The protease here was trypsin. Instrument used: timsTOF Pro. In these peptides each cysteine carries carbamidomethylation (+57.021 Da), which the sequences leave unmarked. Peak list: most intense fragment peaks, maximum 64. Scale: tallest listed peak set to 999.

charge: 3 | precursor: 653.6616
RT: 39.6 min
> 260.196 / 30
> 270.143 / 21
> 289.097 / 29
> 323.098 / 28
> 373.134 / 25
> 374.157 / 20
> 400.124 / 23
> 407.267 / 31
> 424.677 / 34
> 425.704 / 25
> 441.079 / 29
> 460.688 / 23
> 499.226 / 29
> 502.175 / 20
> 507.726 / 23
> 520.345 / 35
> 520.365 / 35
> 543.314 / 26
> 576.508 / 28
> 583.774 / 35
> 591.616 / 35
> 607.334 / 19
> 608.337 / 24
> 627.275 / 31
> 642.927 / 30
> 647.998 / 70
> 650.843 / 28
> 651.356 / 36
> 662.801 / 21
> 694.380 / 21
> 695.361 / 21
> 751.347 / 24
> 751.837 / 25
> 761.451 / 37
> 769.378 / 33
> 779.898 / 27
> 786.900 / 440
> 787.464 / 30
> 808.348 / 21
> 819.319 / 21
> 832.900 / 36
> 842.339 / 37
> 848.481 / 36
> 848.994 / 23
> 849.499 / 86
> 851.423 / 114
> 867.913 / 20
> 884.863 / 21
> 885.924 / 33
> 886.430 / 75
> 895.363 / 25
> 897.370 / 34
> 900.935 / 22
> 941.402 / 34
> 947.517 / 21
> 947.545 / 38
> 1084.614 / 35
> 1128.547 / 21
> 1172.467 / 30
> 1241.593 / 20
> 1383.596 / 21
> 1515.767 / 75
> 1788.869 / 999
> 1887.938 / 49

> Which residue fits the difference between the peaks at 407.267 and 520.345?
The two peaks differ by 113.078; this matches leucine or isoleucine (L/I), residue mass 113.084.

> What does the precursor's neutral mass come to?
Result 1957.963 Da; calc: (m/z − 1.00728) × 3.

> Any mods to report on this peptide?
Negative.

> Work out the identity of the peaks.
- y2 +IK, 260.196
- y3 +F, 407.267
- y4 +I, 520.345
- y7 +SGP, 761.451
- y8 +S, 848.481
- y9 +V, 947.545
- y10 +H, 1084.614
- y11²⁺ +E, 607.334
- y12²⁺ +S, 650.843
- y14 +QS, 1515.767
- y15²⁺ +G, 786.900
- y16²⁺ +E, 851.423
- y17 +S, 1788.869
- y18 +V, 1887.938
- y17-H2O²⁺, 885.924
- y17-NH3²⁺, 886.430
- b14-H2O²⁺, 662.801
- prec-NH3³⁺, 647.998

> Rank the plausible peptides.
AVSEGQSSEHVSSGPIFIK, confident

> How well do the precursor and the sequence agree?
The mass error is -5.9 ppm, as the calculated m/z is 653.6654.

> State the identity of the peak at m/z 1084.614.
What appears at m/z 1084.614 is y10, namely the last 10 residues (HVSSGPIFIK), charge 1+.

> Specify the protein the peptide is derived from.
Uncharacterized LOC116066419 (LOC116066419, A0A8D0CPY9, Sander lucioperca), residues 888 to 906.